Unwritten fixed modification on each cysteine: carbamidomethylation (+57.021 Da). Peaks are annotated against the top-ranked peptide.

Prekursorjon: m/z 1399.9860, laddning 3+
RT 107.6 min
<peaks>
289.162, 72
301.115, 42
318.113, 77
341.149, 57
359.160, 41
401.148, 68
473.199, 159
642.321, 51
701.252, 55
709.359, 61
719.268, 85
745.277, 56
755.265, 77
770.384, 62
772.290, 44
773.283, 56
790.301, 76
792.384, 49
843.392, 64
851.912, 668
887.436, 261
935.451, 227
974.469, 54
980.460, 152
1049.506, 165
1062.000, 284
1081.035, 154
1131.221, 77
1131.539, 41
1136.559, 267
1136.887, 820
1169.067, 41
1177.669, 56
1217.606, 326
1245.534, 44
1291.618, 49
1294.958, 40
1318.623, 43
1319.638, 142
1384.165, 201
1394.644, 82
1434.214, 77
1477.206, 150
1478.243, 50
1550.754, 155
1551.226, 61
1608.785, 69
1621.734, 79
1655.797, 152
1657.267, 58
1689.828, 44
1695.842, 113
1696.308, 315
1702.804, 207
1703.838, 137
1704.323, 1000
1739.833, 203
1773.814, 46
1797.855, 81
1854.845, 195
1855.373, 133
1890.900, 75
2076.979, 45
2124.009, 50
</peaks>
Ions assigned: {"y3": 289.162, "y6": 709.359, "y8": 935.451, "y9": 1049.506, "y15": 1702.804, "y15(2+)": 851.912, "y16(2+)": 887.436, "y17(2+)": 980.460, "y18(2+)": 1062.000, "y20(2+)": 1169.067, "y21(2+)": 1217.606, "y23(2+)": 1319.638, "y29(2+)": 1655.797, "y30(2+)": 1704.323, "y31(2+)": 1739.833, "b3": 318.113, "b7": 719.268, "b8": 790.301, "b12": 1245.534, "y15-17(2+)": 843.392, "y30-17(2+)": 1695.842, "b4-18": 401.148, "b7-18": 701.252, "b8-18": 772.290, "b8-17": 773.283, "internal AND": 301.115, "internal PPNFSV": 642.321}
Suggested sequence: MDATANDAPPNFSVQGFPTIYWAPANNKENPEKYEGGR at M+1
Probability: 0.85
Other candidates: none close
Modifications: none
Explained intensity: 53%
Taxon: Nematostella vectensis
Measured neutral mass: 4196.936 Da (M+1 peak)

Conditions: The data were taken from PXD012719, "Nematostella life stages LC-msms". The sample was taken from Nematostella vectensis. Proteolysis: trypsin. The spectra come from Q Exactive, and fragmentation was by HCD.